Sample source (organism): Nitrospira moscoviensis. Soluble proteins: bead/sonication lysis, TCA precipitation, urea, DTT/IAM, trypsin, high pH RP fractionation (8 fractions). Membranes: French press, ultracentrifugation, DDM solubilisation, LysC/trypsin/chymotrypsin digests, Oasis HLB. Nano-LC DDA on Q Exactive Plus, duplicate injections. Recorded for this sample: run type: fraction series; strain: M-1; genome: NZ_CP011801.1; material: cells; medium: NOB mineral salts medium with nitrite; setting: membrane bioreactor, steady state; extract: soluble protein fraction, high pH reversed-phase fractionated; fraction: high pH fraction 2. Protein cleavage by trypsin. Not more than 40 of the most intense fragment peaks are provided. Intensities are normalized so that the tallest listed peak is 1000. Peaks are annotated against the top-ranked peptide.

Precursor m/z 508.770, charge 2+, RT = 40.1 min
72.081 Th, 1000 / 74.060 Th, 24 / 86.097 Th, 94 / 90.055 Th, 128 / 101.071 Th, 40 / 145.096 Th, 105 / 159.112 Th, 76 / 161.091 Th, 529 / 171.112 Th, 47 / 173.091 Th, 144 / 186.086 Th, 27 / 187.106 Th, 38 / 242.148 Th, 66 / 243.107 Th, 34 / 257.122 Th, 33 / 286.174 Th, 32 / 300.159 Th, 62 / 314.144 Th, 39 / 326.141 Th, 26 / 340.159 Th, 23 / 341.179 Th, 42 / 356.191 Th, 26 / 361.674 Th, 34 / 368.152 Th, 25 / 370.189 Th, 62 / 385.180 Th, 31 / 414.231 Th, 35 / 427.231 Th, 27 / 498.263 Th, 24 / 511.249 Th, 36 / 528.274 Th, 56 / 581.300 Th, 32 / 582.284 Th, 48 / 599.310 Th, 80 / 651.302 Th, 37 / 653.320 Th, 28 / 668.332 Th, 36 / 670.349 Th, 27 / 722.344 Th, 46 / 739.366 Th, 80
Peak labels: {"y1": 90.06, "y2": 161.09, "b2": 173.09, "b3": 286.17, "b4": 414.23, "b5": 528.27, "b6": 599.31, "b7": 670.35, "y3-H2O": 242.15, "b5-NH3": 511.25, "b6-H2O": 581.30, "b6-NH3": 582.28, "b7-NH3": 653.32, "b8-H2O": 739.37, "a1": 74.06, "a2": 145.10, "internal SV-CO": 159.11, "internal VA": 171.11, "internal NA": 186.09, "internal SV": 187.11, "internal QN": 243.11, "internal NAA": 257.12, "internal QNA": 314.14, "internal LQN": 356.19, "internal QNAA": 385.18, "imm. V": 72.08, "imm. L/I": 86.10, "imm. Q": 101.07}
Peptide: TALQNAASVAA
Certainty: 0.99
Alternative assignments: none
Mods: none; Cleavages seen: 8 of 10; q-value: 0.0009; Taxon: Nitrospira moscoviensis; Order not shown by the fragments: T1-A2, S8-V9